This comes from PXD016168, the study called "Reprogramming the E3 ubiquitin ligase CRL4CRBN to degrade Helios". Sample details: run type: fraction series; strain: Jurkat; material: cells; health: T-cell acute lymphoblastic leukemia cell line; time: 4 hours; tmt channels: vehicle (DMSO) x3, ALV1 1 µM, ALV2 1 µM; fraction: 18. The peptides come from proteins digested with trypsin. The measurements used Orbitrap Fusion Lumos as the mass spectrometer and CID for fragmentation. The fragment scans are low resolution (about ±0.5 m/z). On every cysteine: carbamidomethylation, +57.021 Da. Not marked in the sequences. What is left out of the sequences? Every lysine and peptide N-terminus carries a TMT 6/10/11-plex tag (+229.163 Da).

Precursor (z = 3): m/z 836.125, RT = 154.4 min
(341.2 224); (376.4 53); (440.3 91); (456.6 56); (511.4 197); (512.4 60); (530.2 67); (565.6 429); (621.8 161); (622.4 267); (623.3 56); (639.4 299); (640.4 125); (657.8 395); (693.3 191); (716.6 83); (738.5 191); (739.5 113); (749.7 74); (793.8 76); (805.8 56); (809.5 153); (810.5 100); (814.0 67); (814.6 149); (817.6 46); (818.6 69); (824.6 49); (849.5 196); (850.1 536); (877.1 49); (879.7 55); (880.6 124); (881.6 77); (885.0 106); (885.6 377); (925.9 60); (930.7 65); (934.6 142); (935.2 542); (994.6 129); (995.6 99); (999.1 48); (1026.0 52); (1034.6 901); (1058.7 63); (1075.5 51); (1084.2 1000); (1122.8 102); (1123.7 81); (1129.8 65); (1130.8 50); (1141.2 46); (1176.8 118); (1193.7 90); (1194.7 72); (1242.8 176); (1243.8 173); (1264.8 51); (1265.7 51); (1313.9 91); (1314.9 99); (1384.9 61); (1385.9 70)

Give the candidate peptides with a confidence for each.
QTASVTLQAIAAQNAAVQAVNAH 0.99

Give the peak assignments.
341.2 → y3
440.3 → y4
511.4 → y5
565.6 → b9++
622.4 → y6-NH3
623.3 → y6-NH3 isotope
639.4 → y6
640.4 → y6 isotope
657.8 → b11++
693.3 → b12++
716.6 → b5
738.5 → y7
739.5 → y7 isotope
809.5 → y8
810.5 → y8 isotope
814.0 → b14++
817.6 → b6
849.5 → b15++
880.6 → y9
881.6 → y9 isotope
885.0 → b16++
930.7 → b7
934.6 → b17++
994.6 → y10
995.6 → y10 isotope
1058.7 → b8
1129.8 → b9
1130.8 → b9 isotope
1193.7 → y12
1194.7 → y12 isotope
1242.8 → b10
1243.8 → b10 isotope
1264.8 → y13
1265.7 → y13 isotope
1313.9 → b11
1384.9 → b12

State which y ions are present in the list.
y3, y4, y5, y6, y7, y8, y9, y10, y12 and y13.

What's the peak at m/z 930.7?
Ion b7 is the peak at m/z 930.7: the first 7 residues (QTASVTL), charge 1+.

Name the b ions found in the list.
b5, b6, b7, b8, b9, b10, b11, b12, b14, b15, b16 and b17.

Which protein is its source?
MICOS complex subunit MIC60 (IMMT, Q16891), residues 230 to 252.